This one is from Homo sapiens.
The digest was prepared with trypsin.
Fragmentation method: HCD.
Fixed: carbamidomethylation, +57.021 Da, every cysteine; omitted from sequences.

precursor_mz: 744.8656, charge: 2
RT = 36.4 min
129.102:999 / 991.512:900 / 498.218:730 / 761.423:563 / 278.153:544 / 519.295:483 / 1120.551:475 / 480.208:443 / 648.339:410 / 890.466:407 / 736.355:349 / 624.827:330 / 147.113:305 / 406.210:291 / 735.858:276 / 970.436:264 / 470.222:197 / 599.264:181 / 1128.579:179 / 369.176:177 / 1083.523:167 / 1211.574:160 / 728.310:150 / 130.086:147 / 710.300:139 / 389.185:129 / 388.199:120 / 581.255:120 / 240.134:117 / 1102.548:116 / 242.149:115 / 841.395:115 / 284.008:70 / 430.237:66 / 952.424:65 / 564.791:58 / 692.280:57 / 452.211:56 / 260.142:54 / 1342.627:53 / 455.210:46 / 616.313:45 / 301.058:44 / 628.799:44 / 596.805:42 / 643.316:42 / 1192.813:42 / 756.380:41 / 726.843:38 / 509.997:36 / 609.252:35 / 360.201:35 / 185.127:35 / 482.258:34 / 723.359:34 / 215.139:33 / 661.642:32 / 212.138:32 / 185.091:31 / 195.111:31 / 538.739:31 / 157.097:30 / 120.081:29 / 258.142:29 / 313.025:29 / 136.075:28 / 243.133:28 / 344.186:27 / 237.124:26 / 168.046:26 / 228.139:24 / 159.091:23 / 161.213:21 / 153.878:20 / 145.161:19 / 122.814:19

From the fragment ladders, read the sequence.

With m/z 744.8656 and charge 2+, the precursor has a neutral mass of 1487.717 Da.

y series, read from the C-terminus, starting from water plus a proton (19.018):
y1 147.113: +128.095 = K
y2 278.153: +131.040 = M
y3 406.210: +128.057 = Q
y4 519.295: +113.085 = L/I
y5 648.339: +129.044 = E
y6 761.423: +113.084 = L/I
y7 890.466: +129.043 = E
y8 991.512: +101.046 = T
y9 1120.551: +129.039 = E
From the last y ion to the intact peptide (MH+): 368.17 = unidentified residues

The b ions, taken from the N-terminus, build up from a proton (1.007):
b ion 369.176: +368.169 = unidentified residues
b ion 498.218: +129.042 = E
b ion 599.264: +101.046 = T
b ion 728.310: +129.046 = E
b ion 841.395: +113.085 = L/I
b ion 970.436: +129.041 = E
b ion 1083.523: +113.087 = L/I
b ion 1211.574: +128.051 = Q
b ion 1342.627: +131.053 = M
Remainder from the last b ion to MH+ minus water: 128.09 = K

Reading, N- to C-terminus: [368.169 Da]ETELELQMK (unresolved stretches are given as masses). Read L as L or I.

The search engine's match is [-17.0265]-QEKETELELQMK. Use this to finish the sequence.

The gap of 368.169 is [-17.0265]-QEK, calculated 368.170.
The whole peptide comes to 1487.718 Da, against 1487.717 measured.

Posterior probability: 0.99
Peak assignments:
- 129.102: y1-H2O
- 130.086: y1-NH3
- 147.113: y1
- 215.139: internal EL-CO
- 240.134: internal EK-H2O
- 242.149: internal LQ
- 243.133: internal EL
- 258.142: internal EK
- 260.142: y2-H2O
- 278.153: y2
- 369.176: b3
- 388.199: y3-H2O
- 389.185: y3-NH3
- 406.210: y3
- 470.222: a4
- 480.208: b4-H2O
- 498.218: b4
- 519.295: y4
- 581.255: b5-H2O
- 599.264: b5
- 616.313: y10-NH3^2
- 624.827: y10^2
- 648.339: y5
- 710.300: b6-H2O
- 728.310: b6
- 735.858: p-H2O^2
- 736.355: p-NH3^2
- 761.423: y6
- 841.395: b7
- 890.466: y7
- 952.424: b8-H2O
- 970.436: b8
- 991.512: y8
- 1083.523: b9
- 1102.548: y9-H2O
- 1120.551: y9
- 1211.574: b10
- 1342.627: b11